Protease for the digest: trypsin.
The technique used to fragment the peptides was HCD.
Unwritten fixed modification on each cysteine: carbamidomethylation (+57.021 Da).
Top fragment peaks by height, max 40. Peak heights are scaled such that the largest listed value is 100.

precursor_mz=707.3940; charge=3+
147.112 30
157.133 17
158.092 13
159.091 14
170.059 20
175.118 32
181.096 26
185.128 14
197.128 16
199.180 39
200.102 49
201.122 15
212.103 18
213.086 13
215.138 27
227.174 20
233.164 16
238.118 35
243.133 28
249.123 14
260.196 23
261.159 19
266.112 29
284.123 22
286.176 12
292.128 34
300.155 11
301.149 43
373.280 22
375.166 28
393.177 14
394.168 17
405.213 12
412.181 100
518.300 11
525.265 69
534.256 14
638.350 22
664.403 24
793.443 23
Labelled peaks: 147.112 y1, 260.196 y2, 373.280 y3, 664.403 y6, 793.443 y7, 213.086 b2, 284.123 b3, 412.181 b4, 525.265 b5, 638.350 b6, 266.112 b3-18, 394.168 b4-18, 286.176 internal TAL, 292.128 internal SGF, 301.149 internal TAQ, 375.166 internal YQT-18, 393.177 internal YQT, 405.213 internal IYQ
Proposed peptide: (-17.03)-QTAQLIYQTALLESGFLLK
Assignment confidence: 0.99
Molecular formula: C99H158N22O29 | Calculated mass: 2119.1565 Da | Mass error: +1.7 ppm | Bonds covered: 10 of 18 | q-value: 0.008 | Observed mass: 2119.160 Da